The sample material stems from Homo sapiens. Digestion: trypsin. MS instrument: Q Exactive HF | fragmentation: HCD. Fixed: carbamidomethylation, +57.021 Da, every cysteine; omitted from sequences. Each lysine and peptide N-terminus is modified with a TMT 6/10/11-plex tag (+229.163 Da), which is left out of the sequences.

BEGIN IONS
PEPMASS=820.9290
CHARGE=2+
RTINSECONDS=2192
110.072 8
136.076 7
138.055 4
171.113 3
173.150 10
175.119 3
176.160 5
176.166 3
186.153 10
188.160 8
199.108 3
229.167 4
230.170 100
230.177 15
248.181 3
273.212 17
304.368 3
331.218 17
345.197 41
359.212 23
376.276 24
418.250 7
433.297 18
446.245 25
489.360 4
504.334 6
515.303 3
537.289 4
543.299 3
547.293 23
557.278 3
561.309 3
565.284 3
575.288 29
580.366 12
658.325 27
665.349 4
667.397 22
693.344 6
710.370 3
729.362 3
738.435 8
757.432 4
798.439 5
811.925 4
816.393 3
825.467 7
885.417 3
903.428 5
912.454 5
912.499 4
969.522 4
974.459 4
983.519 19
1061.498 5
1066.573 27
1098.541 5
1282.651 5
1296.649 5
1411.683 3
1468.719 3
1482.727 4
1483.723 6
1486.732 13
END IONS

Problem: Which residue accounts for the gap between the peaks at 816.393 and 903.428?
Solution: The gap is 87.035, which matches serine (S), residue mass 87.032.

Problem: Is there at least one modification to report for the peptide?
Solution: No.

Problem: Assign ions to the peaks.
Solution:
m/z 376.276: y1 +K
m/z 433.297: y2 +G
m/z 580.366: y3 +F
m/z 667.397: y4 +S
m/z 738.435: y5 +A
m/z 825.467: y6 +S
m/z 912.499: y7 +S
m/z 969.522: y8 +G
m/z 1066.573: y9 +P
m/z 1282.651: y11 +SE
m/z 359.212: b1 +E
m/z 446.245: b2 +S
m/z 575.288: b3 +E
m/z 729.362: b5 +PG
m/z 816.393: b6 +S
m/z 903.428: b7 +S
m/z 974.459: b8 +A
m/z 1061.498: b9 +S
m/z 557.278: b3-H2O
m/z 885.417: b7-H2O
m/z 331.218: a1
m/z 418.250: a2
m/z 547.293: a3
m/z 811.925: p-H2O^2+
m/z 230.170: tag ion

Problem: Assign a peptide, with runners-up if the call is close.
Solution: ESEPGSSASFGK
Estimated confidence: high
Close rivals: none in contention

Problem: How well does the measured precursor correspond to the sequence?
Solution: The mass error is -1.5 ppm, as the calculated m/z is 820.9302.